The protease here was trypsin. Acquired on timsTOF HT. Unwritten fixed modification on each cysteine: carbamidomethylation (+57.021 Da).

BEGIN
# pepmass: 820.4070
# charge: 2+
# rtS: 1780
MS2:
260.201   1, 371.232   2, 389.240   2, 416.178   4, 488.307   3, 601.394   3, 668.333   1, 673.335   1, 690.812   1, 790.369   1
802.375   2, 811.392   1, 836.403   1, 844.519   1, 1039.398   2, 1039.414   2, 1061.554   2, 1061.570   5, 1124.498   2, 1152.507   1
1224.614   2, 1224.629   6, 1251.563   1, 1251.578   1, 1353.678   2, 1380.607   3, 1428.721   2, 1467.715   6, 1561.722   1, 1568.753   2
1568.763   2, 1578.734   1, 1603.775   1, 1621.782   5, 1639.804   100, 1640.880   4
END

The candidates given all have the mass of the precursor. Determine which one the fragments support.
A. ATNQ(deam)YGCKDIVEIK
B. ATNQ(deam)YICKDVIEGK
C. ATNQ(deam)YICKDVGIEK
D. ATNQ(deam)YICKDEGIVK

ATNQ(deam)YGCKDIVEIK, option A. A count of matched b and y ions gives 16 for A, 6 for B, 8 for C and 6 for D.

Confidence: 95%
Peak identities:
* 260.201 = y2
* 371.232 = y3-H2O
* 389.240 = y3
* 416.178 = b4
* 488.307 = y4
* 601.394 = y5
* 668.333 = y11-H2O 2+
* 690.812 = b12 2+
* 811.392 = precursor-H2O 2+
* 844.519 = y7
* 1039.414 = b9
* 1061.570 = y9
* 1152.507 = b10
* 1224.629 = y10
* 1251.563 = b11
* 1353.678 = y11
* 1380.607 = b12
* 1467.715 = y12
* 1568.763 = y13
* 1639.804 = precursor